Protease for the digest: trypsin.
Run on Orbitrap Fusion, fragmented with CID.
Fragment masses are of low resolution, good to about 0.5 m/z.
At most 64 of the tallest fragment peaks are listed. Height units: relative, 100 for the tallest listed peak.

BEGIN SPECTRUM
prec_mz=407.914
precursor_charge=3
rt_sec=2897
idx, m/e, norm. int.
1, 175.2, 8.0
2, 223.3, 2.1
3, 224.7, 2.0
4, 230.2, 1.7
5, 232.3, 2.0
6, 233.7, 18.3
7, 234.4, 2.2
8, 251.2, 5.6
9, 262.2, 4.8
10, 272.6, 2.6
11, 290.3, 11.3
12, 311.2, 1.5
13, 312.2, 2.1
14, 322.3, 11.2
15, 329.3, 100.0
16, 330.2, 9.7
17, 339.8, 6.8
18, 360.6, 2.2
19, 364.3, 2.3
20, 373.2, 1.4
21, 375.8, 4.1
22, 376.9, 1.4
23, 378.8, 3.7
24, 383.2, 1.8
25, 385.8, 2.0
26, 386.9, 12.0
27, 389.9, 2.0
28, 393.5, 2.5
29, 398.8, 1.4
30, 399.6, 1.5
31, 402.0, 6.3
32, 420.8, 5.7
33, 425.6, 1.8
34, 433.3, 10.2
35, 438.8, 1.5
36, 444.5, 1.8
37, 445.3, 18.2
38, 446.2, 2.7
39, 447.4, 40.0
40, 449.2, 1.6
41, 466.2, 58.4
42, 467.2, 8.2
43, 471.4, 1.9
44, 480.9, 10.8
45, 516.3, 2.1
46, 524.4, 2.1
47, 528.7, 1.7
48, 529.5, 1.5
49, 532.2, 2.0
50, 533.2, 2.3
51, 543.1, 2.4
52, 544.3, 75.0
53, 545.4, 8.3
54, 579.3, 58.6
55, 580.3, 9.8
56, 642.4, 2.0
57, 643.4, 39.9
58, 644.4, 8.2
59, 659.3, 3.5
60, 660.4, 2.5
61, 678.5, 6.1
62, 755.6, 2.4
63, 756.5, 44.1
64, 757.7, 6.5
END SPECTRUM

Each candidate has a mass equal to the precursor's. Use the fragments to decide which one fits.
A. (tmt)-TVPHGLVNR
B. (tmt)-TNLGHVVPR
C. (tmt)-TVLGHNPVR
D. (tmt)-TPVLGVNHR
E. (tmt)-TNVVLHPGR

Select E ((tmt)-TNVVLHPGR).

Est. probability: 0.99
Explained peaks:
y(1) 175.2
y(4) 2+ 233.7
y(5) 2+ 290.3
y(3)-NH3 312.2
b(4) 2+ 322.3
y(3) 329.3
y(6) 2+ 339.8
b(5) 2+ 378.8
b(2) 445.3
b(6) 2+ 447.4
y(4) 466.2
y(4) isotope 467.2
a(3) 516.3
b(8) 2+ 524.4
b(3) 544.3
b(3) isotope 545.4
y(5) 579.3
y(5) isotope 580.3
b(4) 643.4
b(4) isotope 644.4
y(6) 678.5
b(5) 756.5